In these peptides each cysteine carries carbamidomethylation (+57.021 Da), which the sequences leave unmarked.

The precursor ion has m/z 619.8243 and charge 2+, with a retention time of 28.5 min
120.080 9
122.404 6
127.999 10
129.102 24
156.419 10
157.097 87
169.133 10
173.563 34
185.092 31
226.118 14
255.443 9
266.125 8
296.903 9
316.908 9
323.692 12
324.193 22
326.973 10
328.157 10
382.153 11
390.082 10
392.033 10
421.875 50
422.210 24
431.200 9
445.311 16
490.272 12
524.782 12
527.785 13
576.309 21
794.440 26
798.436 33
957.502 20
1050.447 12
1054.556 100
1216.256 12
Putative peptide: SPPYYADLGKK
ID confidence: 99%
Formula: C58H87N13O17
Precursor mass error: -0.2 ppm
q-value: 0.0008
Observed mass: 1237.634 Da
Annotation: y(9) at 1054.556, a(2) at 157.097, b(2) at 185.092, y(7) at 794.440, y(1)-H2O at 129.102, y(10)^2+ at 576.309, y(8) at 957.502, y(4) at 445.311, y(9)^2+ at 527.785

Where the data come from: The sample was digested using trypsin. Acquired on Orbitrap Fusion.